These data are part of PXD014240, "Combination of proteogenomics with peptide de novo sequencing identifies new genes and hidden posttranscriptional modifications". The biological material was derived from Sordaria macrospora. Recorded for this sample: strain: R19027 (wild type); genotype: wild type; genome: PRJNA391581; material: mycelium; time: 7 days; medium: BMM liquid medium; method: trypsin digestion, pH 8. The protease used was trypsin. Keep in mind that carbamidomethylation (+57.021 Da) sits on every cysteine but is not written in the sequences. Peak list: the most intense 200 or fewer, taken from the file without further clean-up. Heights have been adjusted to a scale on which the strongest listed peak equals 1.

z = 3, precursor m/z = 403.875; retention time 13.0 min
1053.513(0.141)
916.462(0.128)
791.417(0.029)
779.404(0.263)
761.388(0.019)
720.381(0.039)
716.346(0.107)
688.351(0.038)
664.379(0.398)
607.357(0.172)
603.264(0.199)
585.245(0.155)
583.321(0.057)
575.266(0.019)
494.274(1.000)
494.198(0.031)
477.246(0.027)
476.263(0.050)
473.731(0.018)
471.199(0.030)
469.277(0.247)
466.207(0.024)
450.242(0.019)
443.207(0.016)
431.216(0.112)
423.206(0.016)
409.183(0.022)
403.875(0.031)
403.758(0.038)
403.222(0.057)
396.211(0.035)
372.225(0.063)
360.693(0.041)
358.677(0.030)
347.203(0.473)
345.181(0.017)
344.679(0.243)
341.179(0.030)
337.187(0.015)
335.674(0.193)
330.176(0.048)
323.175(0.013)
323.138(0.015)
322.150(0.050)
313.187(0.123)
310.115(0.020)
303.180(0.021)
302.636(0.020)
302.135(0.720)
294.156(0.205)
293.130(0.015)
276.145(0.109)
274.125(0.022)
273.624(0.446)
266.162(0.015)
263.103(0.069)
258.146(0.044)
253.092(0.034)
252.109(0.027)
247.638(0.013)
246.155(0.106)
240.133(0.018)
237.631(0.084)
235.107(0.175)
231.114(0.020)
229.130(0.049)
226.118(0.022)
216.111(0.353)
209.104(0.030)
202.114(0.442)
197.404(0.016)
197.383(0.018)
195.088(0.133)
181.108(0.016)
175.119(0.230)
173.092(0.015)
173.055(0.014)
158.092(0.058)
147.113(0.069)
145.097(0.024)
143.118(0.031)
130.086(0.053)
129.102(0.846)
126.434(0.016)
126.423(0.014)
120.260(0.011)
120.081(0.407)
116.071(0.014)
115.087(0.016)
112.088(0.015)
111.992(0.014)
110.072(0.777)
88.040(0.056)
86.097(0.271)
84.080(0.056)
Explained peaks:
Imm-L/I 86.097
Imm-D 88.040
Imm-H 110.072
Imm-R-NH3 112.088
Imm-F 120.081
internal TA-CO 145.097
y1-NH3 158.092
internal DG 173.055
internal TA 173.092
y1 175.119
b2 195.088
b4^2+ 216.111
y2-NH3 229.130
y2 246.155
y4^2+ 247.638
internal HD 253.092
a3 266.162
b5^2+ 273.624
b5^2+ 13C 274.125
b3-H2O 276.145
b6-H2O^2+ 293.130
b3 294.156
b6^2+ 302.135
b6^2+ 13C 302.636
internal HDG 310.115
y3-NH3 330.176
y3 347.203
b7^2+ 358.677
a4 403.222
p^3+ 403.875
internal GVHD 409.183
b8-H2O^2+ 423.206
b4 431.216
b9-H2O^2+ 473.731
y4-H2O 476.263
y4-NH3 477.246
y4 494.274
a6 575.266
b6 603.264
y5 607.357
y6 664.379
a7 688.351
b7 716.346
y7-H2O 761.388
y7 779.404
y8 916.462
Likeliest peptide: HGVHDGLFTAR
Estimated confidence: confident
Mods: none
Molecular formula: C53H80N18O15
Calculated monoisotopic mass: 1208.6051 Da
Intensity explained: 66%
Measured neutral mass: 1208.603 Da
Residues the ladder does not order: H1-G2
Probably mixed in: GVDFAHNPPQK/3 at m/z 403.87, with y1 147.113, y3 372.225, y4 469.277, y5 583.321, y6 720.381, y7 791.417, y9 1053.513